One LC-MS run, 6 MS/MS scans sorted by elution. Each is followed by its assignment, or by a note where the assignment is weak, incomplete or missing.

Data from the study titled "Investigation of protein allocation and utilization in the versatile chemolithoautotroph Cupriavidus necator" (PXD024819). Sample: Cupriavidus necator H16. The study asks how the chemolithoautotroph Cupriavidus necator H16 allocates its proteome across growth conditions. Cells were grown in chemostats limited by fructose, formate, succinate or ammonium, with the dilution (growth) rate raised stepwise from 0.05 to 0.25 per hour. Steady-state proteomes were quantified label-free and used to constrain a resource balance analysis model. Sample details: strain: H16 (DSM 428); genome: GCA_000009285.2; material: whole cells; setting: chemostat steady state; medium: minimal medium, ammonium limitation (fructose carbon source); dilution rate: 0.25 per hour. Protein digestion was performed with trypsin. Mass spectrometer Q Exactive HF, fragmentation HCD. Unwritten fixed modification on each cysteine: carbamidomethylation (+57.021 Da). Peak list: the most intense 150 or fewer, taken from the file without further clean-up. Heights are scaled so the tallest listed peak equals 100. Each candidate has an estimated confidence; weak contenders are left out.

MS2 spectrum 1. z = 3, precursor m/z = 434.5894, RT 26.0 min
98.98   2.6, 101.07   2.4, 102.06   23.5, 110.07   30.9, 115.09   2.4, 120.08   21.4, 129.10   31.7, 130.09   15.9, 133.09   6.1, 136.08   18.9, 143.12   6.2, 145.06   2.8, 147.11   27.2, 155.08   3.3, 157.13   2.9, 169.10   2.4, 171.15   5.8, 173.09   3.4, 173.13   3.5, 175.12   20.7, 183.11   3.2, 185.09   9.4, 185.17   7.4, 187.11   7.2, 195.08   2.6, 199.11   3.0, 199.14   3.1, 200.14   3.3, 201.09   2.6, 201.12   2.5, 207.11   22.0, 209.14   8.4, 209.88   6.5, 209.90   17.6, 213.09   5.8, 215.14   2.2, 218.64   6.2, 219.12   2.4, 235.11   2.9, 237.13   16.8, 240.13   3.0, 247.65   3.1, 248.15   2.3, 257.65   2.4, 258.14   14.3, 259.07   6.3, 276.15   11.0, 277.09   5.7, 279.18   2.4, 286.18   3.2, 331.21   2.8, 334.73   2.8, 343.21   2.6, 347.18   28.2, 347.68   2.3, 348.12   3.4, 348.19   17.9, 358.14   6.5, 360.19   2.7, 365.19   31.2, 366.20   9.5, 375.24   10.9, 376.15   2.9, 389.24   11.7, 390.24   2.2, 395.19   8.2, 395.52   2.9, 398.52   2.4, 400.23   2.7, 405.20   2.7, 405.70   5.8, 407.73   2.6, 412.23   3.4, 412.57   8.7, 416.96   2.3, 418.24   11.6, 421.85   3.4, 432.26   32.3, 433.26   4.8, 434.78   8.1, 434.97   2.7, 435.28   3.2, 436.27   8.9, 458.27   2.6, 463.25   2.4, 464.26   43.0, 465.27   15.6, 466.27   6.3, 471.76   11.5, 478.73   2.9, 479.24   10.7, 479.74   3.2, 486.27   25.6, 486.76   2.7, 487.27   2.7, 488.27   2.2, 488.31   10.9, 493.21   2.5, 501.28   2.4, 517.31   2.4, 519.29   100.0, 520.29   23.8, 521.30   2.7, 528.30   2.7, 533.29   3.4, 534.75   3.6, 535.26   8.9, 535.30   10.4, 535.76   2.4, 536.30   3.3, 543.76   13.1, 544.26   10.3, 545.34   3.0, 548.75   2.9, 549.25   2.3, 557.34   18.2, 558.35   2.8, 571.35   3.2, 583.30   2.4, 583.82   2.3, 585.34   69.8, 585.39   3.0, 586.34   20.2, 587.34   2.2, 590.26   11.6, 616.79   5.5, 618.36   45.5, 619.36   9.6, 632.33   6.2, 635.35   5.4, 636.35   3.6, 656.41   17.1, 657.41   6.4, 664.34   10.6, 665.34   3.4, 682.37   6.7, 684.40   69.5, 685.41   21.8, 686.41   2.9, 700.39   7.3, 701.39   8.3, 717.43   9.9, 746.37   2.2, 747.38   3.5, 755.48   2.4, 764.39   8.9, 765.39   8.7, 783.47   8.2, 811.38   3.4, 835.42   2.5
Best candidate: TGVSVLGTVLPEK selected as M+2 0.35
Peak annotations: y1 147.11 | y2 276.15 | y3^2 187.11 | y11^2 571.35 | b3 258.14 | y1-18 129.10 | y1-17 130.09 | b3-18 240.13 | E immonium 102.06

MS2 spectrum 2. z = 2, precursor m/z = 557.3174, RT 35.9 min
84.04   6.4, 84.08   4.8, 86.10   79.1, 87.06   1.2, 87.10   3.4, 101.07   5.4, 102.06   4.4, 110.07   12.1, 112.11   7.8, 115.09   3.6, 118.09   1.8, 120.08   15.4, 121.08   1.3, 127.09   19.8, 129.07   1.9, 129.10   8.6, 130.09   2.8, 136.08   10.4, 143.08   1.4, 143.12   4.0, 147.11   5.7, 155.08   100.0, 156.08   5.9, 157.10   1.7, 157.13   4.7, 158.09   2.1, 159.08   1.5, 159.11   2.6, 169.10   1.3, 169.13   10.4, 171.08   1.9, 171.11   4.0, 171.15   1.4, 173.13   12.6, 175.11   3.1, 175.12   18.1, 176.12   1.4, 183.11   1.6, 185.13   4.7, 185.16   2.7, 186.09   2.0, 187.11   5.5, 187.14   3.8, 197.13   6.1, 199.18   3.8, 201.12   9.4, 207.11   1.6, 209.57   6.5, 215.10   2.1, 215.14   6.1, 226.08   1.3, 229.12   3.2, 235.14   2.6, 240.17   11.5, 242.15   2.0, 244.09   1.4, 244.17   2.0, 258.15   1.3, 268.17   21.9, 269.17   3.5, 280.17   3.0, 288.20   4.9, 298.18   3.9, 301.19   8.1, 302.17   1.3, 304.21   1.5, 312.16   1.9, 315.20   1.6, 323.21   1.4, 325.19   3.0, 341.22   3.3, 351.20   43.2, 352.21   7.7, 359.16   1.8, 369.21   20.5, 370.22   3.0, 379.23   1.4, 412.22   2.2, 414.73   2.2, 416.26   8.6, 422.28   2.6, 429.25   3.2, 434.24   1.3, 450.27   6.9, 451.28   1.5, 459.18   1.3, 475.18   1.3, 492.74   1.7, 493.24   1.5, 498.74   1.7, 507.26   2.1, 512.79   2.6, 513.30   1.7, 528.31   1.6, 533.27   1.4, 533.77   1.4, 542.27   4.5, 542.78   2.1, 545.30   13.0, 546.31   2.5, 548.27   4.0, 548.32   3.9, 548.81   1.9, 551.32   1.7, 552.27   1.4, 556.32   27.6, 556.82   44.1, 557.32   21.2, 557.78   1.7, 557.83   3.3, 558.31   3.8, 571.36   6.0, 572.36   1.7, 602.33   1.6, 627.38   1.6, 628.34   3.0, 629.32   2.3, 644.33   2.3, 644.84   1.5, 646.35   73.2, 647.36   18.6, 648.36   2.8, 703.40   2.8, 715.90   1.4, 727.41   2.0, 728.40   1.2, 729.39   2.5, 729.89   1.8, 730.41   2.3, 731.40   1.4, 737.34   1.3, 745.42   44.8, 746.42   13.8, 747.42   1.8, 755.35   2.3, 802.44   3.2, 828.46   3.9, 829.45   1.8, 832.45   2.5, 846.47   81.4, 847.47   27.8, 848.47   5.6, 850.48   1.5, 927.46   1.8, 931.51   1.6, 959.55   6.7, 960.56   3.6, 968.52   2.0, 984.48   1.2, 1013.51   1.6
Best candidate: [+26.0157]-AGITVTEQLR 0.90
Peak annotations: y1 175.12 | y2 288.20 | y3 416.26 | y4 545.30 | y5 646.35 | y6 745.42 | y7 846.47 | y8 959.55 | b2 155.08 | b3 268.17 | b4 369.21 | y1-17 158.09 | y5-18 628.34 | y5-17 629.32 | y6-18 727.41 | y6-17 728.40 | y7-18 828.46 | y7-17 829.45 | y7-18^2 414.73 | b4-18 351.20 | b5-18 450.27 | b6-18 551.32 | a2 127.09 | a3 240.17 | a4 341.22 | parent-18^2 548.32 | parent^2 557.32 | internal GI-28 143.12 | internal GI 171.11 | internal TV-28 173.13 | internal TV-18 183.11 | internal IT-28 187.14 | internal IT-18 197.13 | internal TV 201.12 | internal IT 215.14 | internal QL 242.15 | internal TVT 302.17 | internal TEQ 359.16 | E-18 immonium 84.04 | L/I immonium 86.10 | Q immonium 101.07 | E immonium 102.06 | L/I immonium iso1 87.10 | b2 iso1 156.08 | y1 iso1 176.12 | b3 iso1 269.17 | b4-18 iso1 352.21 | b4 iso1 370.22 | b5-18 iso1 451.28 | y4 iso1 546.31 | parent-18^2 iso1 548.81 | y5 iso1 647.36 | y5 iso2 648.36 | y6 iso1 746.42 | y6 iso2 747.42 | y7 iso1 847.47 | y7 iso2 848.47 | y8 iso1 960.56

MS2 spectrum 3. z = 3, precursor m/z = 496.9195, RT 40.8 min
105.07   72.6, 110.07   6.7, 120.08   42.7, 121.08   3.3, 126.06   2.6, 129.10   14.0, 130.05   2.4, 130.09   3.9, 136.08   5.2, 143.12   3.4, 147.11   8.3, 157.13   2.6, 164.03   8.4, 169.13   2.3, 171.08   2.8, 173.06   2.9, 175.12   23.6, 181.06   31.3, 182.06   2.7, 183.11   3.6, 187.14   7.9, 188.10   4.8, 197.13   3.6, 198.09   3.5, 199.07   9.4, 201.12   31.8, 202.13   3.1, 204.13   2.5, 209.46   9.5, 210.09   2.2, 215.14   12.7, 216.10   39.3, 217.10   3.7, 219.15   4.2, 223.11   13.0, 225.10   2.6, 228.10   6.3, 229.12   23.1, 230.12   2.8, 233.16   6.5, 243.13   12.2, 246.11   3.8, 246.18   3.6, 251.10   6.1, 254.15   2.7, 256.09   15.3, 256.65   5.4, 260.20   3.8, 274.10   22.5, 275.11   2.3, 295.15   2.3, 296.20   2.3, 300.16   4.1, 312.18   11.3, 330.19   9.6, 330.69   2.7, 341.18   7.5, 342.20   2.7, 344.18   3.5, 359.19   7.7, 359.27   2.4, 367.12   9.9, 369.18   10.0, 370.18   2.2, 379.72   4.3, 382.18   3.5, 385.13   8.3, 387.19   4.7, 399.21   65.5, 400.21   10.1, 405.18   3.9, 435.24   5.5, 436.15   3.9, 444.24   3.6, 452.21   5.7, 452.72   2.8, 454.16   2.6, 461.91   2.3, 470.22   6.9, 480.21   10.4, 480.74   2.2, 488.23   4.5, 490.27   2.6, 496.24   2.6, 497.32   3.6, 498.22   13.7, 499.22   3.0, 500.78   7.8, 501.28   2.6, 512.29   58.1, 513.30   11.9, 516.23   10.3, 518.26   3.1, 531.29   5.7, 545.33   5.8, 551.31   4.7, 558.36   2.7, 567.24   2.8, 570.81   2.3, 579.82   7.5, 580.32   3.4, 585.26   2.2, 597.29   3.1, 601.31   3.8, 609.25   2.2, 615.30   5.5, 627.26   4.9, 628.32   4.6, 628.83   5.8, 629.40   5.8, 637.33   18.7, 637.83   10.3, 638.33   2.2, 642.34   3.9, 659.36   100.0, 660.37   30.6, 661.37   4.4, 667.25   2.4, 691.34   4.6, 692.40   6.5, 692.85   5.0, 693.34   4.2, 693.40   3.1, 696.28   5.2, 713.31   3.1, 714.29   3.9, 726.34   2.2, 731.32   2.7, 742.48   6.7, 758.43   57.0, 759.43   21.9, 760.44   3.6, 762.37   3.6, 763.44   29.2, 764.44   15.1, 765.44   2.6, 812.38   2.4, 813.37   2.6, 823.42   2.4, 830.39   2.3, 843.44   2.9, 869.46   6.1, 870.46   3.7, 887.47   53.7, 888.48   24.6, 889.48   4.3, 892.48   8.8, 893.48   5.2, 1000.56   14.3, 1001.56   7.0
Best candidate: SQN[+0.9840]GTLEVFISHR 0.99
Peak annotations: y1 175.12 | y2 312.18 | y3 399.21 | y4 512.29 | y4^2 256.65 | y5 659.36 | y5^2 330.19 | y6 758.43 | y6^2 379.72 | y7 887.47 | y7^2 444.24 | y8 1000.56 | y8^2 500.78 | y9^2 551.31 | y10^2 579.82 | y11^2 637.33 | b2 216.10 | b7 731.32 | b8 830.39 | y2-17 295.15 | y3-17 382.18 | y5-17 642.34 | y7-18 869.46 | y7-18^2 435.24 | y10-18^2 570.81 | y11-18^2 628.32 | y12-17^2 692.85 | b2-18 198.09 | b2-17 199.07 | b6-17 585.26 | b7-18 713.31 | b7-17 714.29 | b8-18 812.38 | b8-17 813.37 | a2 188.10 | internal N[+0.9840]G 173.06 | internal IS-18 183.11 | internal TL-28 187.14 | internal TL-18 197.13 | internal IS 201.12 | internal TL 215.14 | internal SH 225.10 | internal EV 229.12 | internal LE 243.13 | internal N[+0.9840]GT-18 256.09 | internal N[+0.9840]GT 274.10 | internal LEV 342.20 | internal TLE 344.18 | internal N[+0.9840]GTL 387.19 | H immonium 110.07 | F immonium 120.08 | F immonium iso1 121.08 | internal IS iso1 202.13 | b2 iso1 217.10 | internal EV iso1 230.12 | internal N[+0.9840]GT iso1 275.11 | y5^2 iso1 330.69 | y3 iso1 400.21 | y8^2 iso1 501.28 | y4 iso1 513.30 | y10^2 iso1 580.32 | y11-18^2 iso1 628.83 | y11^2 iso1 637.83 | y11^2 iso2 638.33 | y5 iso1 660.37 | y5 iso2 661.37 | y6 iso1 759.43 | y6 iso2 760.44 | y7-18 iso1 870.46 | y7 iso1 888.48 | y7 iso2 889.48 | y8 iso1 1001.56

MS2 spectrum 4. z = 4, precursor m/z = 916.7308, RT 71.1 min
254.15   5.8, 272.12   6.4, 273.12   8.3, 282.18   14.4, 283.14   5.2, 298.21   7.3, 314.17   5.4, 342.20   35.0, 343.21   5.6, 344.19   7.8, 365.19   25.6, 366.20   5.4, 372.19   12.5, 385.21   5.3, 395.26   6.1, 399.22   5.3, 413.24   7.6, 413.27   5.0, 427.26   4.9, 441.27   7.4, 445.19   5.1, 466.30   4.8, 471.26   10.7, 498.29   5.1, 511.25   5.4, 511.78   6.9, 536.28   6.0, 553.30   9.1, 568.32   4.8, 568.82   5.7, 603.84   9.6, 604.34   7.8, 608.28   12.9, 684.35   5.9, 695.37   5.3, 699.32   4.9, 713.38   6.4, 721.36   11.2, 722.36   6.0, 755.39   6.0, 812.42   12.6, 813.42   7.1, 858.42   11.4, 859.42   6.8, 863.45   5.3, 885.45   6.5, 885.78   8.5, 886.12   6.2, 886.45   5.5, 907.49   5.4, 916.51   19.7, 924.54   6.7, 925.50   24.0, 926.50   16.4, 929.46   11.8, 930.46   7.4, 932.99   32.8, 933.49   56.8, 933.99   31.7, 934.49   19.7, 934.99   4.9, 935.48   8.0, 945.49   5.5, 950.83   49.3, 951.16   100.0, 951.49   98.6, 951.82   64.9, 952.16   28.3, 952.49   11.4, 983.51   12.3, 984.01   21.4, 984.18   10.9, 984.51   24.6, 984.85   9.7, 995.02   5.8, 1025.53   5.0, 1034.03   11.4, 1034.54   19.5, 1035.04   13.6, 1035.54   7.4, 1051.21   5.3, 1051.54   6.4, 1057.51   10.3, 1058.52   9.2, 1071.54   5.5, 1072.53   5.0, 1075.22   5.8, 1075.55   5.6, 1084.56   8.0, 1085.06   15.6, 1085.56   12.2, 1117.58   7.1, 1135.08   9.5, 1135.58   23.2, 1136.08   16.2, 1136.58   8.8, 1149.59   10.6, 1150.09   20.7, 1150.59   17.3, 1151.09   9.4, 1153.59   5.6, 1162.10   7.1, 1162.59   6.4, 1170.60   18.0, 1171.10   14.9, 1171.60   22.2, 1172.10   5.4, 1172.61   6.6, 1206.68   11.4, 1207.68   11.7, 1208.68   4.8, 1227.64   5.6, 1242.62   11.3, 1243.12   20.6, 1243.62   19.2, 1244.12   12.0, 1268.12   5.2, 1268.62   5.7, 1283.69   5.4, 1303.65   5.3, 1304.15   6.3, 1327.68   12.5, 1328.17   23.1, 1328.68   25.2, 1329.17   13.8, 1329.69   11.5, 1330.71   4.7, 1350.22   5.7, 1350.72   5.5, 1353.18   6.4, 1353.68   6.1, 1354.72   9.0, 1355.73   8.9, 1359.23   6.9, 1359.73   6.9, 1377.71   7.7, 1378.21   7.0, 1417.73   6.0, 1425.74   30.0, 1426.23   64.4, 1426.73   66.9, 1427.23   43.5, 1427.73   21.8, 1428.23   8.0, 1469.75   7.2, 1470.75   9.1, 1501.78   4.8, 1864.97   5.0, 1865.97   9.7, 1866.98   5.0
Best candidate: IEVVASNVPVGLGEPLFDRLDADIAHAMMGINAVK selected as M+2 0.60; alternatively IEVVASNVPVGLGEPLFDRLDADIAHAMMGIN[+0.9840]AVK selected as M+1 0.25
Deamidation and a 13C precursor both add about 1 Da.
Peak annotations, assuming the first: y8 863.45 | y10 1071.54 | y10^2 536.28 | y14^2 721.36 | y21^2 1149.59 | y23^2 1242.62 | y25^2 1327.68 | y25^3 885.45 | y27^2 1425.74 | y27^3 950.83 | b3 342.20 | b4 441.27 | b7 713.38 | b7-18 695.37 | a4 413.27 | b3 iso1 343.21 | y25^3 iso1 885.78 | y25^3 iso2 886.12 | y25^3 iso3 886.45 | y27^3 iso1 951.16 | y27^3 iso2 951.49 | y27^3 iso3 951.82 | y10 iso1 1072.53 | y21^2 iso1 1150.09 | y21^2 iso2 1150.59 | y21^2 iso3 1151.09 | y23^2 iso1 1243.12 | y23^2 iso2 1243.62 | y23^2 iso3 1244.12 | y25^2 iso1 1328.17 | y25^2 iso2 1328.68 | y25^2 iso3 1329.17 | y27^2 iso1 1426.23 | y27^2 iso2 1426.73 | y27^2 iso3 1427.23

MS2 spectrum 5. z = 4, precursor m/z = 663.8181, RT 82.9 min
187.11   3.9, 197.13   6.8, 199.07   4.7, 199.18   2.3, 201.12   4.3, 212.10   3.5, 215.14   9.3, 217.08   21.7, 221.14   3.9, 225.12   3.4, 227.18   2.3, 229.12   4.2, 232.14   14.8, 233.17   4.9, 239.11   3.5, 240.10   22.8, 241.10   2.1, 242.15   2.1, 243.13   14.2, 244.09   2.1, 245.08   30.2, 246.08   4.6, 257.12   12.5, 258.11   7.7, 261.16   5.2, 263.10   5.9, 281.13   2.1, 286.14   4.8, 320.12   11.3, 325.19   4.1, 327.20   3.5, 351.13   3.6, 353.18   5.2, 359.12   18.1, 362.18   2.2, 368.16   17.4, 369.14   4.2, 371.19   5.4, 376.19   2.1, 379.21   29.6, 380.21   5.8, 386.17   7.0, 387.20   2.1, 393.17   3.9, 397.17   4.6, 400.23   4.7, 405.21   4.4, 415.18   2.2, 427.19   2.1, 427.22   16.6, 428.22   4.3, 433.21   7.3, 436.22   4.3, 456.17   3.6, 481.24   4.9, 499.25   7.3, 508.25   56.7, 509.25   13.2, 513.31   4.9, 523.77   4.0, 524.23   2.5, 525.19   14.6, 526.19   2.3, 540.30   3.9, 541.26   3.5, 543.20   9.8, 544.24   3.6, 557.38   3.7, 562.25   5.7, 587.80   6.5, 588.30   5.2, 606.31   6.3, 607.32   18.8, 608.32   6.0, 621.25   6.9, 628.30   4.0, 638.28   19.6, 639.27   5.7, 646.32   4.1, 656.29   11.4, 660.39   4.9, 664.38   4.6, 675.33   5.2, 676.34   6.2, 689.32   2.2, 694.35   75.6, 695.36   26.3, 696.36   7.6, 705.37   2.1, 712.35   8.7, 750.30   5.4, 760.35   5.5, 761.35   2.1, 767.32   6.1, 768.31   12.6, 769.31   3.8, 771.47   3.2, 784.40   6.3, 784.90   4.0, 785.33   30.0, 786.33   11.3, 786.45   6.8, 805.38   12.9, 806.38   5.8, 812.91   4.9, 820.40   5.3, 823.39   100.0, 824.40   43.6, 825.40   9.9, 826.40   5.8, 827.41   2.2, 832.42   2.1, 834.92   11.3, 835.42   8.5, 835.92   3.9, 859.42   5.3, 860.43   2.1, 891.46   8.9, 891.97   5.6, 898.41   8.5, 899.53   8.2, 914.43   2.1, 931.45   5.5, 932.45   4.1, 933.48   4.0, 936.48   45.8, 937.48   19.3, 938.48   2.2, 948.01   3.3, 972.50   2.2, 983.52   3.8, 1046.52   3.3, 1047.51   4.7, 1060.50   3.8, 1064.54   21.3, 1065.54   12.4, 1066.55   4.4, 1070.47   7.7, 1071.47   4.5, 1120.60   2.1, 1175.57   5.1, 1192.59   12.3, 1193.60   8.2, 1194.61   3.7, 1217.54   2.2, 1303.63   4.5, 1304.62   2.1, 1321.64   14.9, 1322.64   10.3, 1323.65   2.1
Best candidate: DENPSIELGDFIEQQIESVEFGR selected as M+1 0.99
Peak annotations: y2 232.14 | y3 379.21 | y4 508.25 | y5 607.32 | y6 694.35 | y7 823.39 | y8 936.48 | y9 1064.54 | y10 1192.59 | y11 1321.64 | b2 245.08 | b3 359.12 | b4 456.17 | b5 543.20 | b6 656.29 | b7 785.33 | b8 898.41 | b10 1070.47 | b11 1217.54 | y3-17 362.18 | y6-18 676.34 | y7-18 805.38 | y9-18 1046.52 | y9-17 1047.51 | y9-18^2 523.77 | y10-17 1175.57 | y10-18^2 587.80 | y11-18 1303.63 | b5-18 525.19 | b6-18 638.28 | b7-18 767.32 | b7-17 768.31 | a2 217.08 | a6 628.30 | internal SV 187.11 | internal SI 201.12 | internal NP 212.10 | internal IE-28 215.14 | internal IE-18 225.12 | internal VE 229.12 | internal FI-28 233.17 | internal EQ-18 240.10 | internal QI 242.15 | internal IE 243.13 | internal EN 244.09 | internal QQ 257.12 | internal EQ 258.11 | internal FI 261.16 | internal DF 263.10 | internal LGD 286.14 | internal GDF 320.12 | internal IEQ-18 353.18 | internal EQQ-18 368.16 | internal IEQ 371.19 | internal DFI 376.19 | internal EQQ 386.17 | internal ELGD 415.18 | internal PSIE 427.22 | internal LGDF 433.21 | internal IEQQ 499.25 | internal PSIEL 540.30 | internal EQ-18 iso1 241.10 | b2 iso1 246.08 | y3 iso1 380.21 | internal PSIE iso1 428.22 | y4 iso1 509.25 | b5-18 iso1 526.19 | y10-18^2 iso1 588.30 | y5 iso1 608.32 | y6 iso1 695.36 | y6 iso2 696.36 | b7-17 iso1 769.31 | b7 iso1 786.33 | y7-18 iso1 806.38 | y7 iso1 824.40 | y7 iso2 825.40 | y7 iso3 826.40 | y8 iso1 937.48 | y8 iso2 938.48 | y9 iso1 1065.54 | y9 iso2 1066.55 | b10 iso1 1071.47 | y10 iso1 1193.60 | y10 iso2 1194.61 | y11-18 iso1 1304.62 | y11 iso1 1322.64 | y11 iso2 1323.65

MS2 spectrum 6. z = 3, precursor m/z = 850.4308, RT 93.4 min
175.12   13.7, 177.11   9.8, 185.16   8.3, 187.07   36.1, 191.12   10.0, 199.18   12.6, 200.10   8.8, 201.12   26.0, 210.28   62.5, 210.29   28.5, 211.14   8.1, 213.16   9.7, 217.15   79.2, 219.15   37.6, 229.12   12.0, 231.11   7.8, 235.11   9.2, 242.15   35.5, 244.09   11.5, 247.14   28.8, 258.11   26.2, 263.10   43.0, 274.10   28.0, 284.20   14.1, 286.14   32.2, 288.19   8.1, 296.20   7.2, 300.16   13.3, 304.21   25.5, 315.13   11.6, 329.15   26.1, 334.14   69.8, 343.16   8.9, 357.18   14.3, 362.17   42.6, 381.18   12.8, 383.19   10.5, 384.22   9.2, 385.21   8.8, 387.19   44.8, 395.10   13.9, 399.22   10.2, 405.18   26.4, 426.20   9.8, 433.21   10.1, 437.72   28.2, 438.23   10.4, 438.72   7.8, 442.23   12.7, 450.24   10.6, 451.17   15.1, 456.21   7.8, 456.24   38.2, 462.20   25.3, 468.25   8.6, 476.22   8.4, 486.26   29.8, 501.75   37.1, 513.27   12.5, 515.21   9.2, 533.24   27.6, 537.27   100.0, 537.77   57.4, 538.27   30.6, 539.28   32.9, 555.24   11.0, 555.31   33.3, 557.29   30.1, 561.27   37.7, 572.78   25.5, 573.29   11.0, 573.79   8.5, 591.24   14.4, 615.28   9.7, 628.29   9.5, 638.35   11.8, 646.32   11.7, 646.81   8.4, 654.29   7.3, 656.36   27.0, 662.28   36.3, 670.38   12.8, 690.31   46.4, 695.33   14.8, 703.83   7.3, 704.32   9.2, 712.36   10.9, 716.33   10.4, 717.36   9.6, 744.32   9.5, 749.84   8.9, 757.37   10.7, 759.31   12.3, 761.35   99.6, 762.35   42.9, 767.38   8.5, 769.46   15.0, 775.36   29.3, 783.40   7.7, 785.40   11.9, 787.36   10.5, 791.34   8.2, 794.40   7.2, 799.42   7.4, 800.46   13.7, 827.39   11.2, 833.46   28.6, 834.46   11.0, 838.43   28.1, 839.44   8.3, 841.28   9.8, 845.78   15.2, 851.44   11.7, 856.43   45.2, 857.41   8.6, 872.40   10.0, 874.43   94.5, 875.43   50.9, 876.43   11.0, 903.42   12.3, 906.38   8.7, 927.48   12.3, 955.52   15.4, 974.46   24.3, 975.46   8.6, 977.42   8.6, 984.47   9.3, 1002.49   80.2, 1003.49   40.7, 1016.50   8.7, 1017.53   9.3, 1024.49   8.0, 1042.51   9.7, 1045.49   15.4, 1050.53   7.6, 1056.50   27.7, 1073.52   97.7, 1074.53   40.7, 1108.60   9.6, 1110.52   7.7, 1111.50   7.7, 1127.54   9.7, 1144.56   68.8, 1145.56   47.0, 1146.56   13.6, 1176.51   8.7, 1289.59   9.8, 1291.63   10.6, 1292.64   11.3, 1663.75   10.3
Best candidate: VFDAQEALQAAFDAGELTGDLVAVV 0.99
Peak annotations: y2 217.15 | y3 288.19 | b2 247.14 | b3 362.17 | b4 433.21 | b5 561.27 | b6 690.31 | b7 761.35 | b8 874.43 | b9 1002.49 | b10 1073.52 | b11 1144.56 | b12 1291.63 | b16 1663.75 | b7-17 744.32 | b8-17 857.41 | b9-18 984.47 | b10-17 1056.50 | b11-17 1127.54 | a2 219.15 | internal DAG 244.09 | internal AGE 258.11 | internal TGD 274.10 | internal LVA 284.20 | internal GDL 286.14 | internal GEL 300.16 | internal DAQ 315.13 | internal AQE 329.15 | internal FDA 334.14 | internal ALQA 384.22 | internal GDLV 385.21 | internal LTGD 387.19 | internal DLVA 399.22 | internal AAFD 405.18 | internal QEAL 442.23 | internal FDAQ 462.20 | b7 iso1 762.35 | b8 iso1 875.43 | b8 iso2 876.43 | b9 iso1 1003.49 | b10 iso1 1074.53 | b11 iso1 1145.56 | b11 iso2 1146.56 | b12 iso1 1292.64